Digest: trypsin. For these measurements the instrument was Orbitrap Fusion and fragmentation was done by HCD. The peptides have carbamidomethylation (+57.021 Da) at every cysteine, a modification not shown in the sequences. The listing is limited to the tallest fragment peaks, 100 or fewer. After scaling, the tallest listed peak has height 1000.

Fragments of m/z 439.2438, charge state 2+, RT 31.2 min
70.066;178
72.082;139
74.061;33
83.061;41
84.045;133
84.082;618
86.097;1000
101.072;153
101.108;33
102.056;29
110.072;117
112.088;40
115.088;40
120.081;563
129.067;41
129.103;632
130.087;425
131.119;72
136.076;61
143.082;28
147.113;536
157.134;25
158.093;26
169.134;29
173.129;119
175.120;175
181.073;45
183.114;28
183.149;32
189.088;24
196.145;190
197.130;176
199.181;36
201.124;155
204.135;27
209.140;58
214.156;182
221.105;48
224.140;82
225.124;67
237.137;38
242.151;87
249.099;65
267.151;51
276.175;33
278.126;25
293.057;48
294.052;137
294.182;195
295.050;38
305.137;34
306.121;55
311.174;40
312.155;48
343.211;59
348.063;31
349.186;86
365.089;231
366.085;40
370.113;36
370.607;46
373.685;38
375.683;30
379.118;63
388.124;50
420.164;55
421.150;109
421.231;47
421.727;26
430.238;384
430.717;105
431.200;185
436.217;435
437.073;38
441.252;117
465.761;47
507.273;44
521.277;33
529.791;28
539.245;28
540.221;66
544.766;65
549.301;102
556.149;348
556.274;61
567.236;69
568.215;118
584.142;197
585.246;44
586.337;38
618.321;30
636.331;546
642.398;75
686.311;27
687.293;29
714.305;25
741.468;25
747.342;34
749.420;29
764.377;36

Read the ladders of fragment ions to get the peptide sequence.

Converting the precursor at m/z 439.2438 (2+) to neutral mass gives 876.473 Da.

y ions in order from the C-terminus, measured from water plus a proton (19.018):
y1 175.120: +156.102 = R
y3 349.186: +174.066 = a mass that would fit S + S
y4 436.217: +87.031 = S
y5 549.301: +113.084 = L/I
y6 636.331: +87.030 = S
y7 749.420: +113.089 = L/I
Interval from the last y ion to the full peptide (MH+): 128.06 = Q

Combined: QLSLS[174.066]R. These steps give only the mass of each gap. Any L could be I.

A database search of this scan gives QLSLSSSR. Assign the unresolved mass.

SS accounts for the 174.066 gap (calc. 174.064).
Its calculated mass is 876.466 Da, and the precursor gives 876.473.

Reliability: 99%
Marked peaks: imm. Q-NH3 84.05 | imm. L/I 86.10 | a1 101.07 | imm. R-NH3 112.09 | y1-NH3 158.09 | y1 175.12 | a2 214.16 | b2-H2O 224.14 | b2-NH3 225.12 | b2 242.15 | b3-H2O 311.17 | b3-NH3 312.16 | y3 349.19 | p-H2O^2 430.24 | y4 436.22 | y5 549.30 | y6-H2O 618.32 | y6 636.33 | y7 749.42